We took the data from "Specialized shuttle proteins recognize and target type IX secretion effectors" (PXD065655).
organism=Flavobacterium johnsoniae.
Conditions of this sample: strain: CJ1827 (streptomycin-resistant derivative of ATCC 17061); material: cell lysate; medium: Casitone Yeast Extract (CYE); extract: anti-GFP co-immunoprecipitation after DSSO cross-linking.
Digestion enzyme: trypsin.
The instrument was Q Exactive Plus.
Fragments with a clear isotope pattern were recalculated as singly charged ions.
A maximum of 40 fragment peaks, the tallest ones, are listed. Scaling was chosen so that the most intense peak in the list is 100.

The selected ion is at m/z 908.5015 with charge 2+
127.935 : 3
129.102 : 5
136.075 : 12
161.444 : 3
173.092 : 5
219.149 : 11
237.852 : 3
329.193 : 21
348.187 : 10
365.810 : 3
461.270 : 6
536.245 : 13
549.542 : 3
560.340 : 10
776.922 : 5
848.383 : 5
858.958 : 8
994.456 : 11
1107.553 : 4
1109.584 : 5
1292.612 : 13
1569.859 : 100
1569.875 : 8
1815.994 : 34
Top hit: VFPTQNDKNLVVINSK (0.90)
Molecular formula: C81H134N22O25; Matched intensity: 62%; Backbone bonds with an ion: 5 of 15; Observed mass: 1814.988 Da; Order not fixed by the main ion series: P3-V11, N14-K16
Peaks accounted for: 129.10 -> y1-H2O+, 219.15 -> a2+, 348.19 -> y3+, 461.27 -> y4+, 560.34 -> y5+, 776.92 -> y14-NH3++, 858.96 -> y15++, 1569.86 -> y14+, 1815.99 -> p+